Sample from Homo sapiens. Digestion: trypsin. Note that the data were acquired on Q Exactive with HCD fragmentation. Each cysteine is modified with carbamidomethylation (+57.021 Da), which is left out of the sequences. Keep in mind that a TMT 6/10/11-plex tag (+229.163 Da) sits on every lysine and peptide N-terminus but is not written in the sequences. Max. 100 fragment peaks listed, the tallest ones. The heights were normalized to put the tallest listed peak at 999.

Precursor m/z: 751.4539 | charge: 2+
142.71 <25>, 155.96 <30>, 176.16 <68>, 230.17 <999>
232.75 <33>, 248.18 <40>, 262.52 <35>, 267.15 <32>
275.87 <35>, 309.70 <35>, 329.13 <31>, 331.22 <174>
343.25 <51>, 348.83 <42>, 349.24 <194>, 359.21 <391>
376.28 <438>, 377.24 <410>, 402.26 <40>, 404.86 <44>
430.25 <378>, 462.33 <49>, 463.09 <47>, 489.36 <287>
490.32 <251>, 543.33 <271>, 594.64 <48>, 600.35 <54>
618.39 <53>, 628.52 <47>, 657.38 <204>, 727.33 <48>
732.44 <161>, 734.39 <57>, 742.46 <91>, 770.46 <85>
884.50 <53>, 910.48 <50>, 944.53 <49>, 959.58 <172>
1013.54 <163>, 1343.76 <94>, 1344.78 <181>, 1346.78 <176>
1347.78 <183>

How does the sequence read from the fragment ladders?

The precursor ion at m/z 751.4539 carries charge 2+, so its neutral mass is 1500.893 Da.

Reading from the C-terminal end, the y series starts at water plus a proton (19.018):
y1 376.28: +357.26 = K(+229.16)
y2 489.36: +113.08 = L/I
y4 732.44: +243.08 = a gap, perhaps D + Q, or E + N
y 959.58: +227.14 = a gap, perhaps A + R, or L/I + N, or Q + V
Whole peptide (MH+) minus the last y ion: 542.32 = a stretch of undetermined residues

Beginning at a proton (1.007), read the b ions from the N-terminus:
b1 359.21: +358.20 = E with the terminal +229.16
b2 430.25: +71.04 = A
b3 543.33: +113.08 = L/I
b4 600.35: +57.02 = G
b5 657.38: +57.03 = G
b6 770.46: +113.08 = L/I
b7 884.50: +114.04 = N
b8 1013.54: +129.04 = E
From the final b ion to the whole peptide (MH+ minus water): 470.35 = a gap, perhaps K(+229.16) + L/I

With a calculated mass of 1500.892 Da, EALGGINELK is the matched peptide. These steps cannot tell L from I.

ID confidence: 99%
Peak assignments:
230.17 → tag ion
376.28 → y1
359.21 → b1
430.25 → b2
489.36 → y2
543.33 → b3
657.38 → b5
331.22 → a1
959.58 → y7
1013.54 → b8
732.44 → y4
742.46 → prec-H2O++
770.46 → b6
600.35 → b4
884.50 → b7
402.26 → a2